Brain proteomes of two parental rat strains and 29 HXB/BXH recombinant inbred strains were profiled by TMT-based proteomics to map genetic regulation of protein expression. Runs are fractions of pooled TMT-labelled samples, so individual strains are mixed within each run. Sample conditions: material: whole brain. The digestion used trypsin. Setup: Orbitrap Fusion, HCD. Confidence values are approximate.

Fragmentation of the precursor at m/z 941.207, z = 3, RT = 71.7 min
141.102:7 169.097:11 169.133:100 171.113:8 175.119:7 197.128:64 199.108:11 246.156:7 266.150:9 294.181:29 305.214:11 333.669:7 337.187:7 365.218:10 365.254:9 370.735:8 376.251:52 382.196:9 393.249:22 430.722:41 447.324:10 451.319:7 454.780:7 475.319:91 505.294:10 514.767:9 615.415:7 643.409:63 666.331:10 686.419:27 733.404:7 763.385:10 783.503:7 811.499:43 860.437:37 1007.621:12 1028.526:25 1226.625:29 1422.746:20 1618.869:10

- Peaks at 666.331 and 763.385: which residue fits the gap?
  The difference is 97.054, which corresponds to proline (P), residue mass 97.053.

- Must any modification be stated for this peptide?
  Yes: a TMTpro tag on the N-terminus.

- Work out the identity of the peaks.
  175.119 → y1 +R
246.156 → y2 +A
666.331 → y6
333.669 → y6(2+)
763.385 → y7 +P
382.196 → y7(2+)
860.437 → y8 +P
430.722 → y8(2+)
1028.526 → y10 +PA
514.767 → y10(2+)
1226.625 → y12 +PT
1422.746 → y14 +PV
1618.869 → y16 +PV
376.251 → b1 +[+304.2071]-A
475.319 → b2 +V
643.409 → b4 +PA
811.499 → b6 +PA
1007.621 → b8 +PV
447.324 → a2
615.415 → a4
783.503 → a6
141.102 → internal PA-CO
169.097 → internal PA
169.133 → internal VP-CO
171.113 → internal PT-CO
197.128 → internal VP
199.108 → internal PT
266.150 → internal PAP
294.181 → internal PVP
337.187 → internal PAPA
365.218 → internal VPAP
393.249 → internal PVPV
305.214 → tag ion

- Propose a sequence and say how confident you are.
  [+304.2071]-AVPAPAPVPVPVPVPTPAPPPHGEAR
Conf.: 99%
Other possibilities: none in contention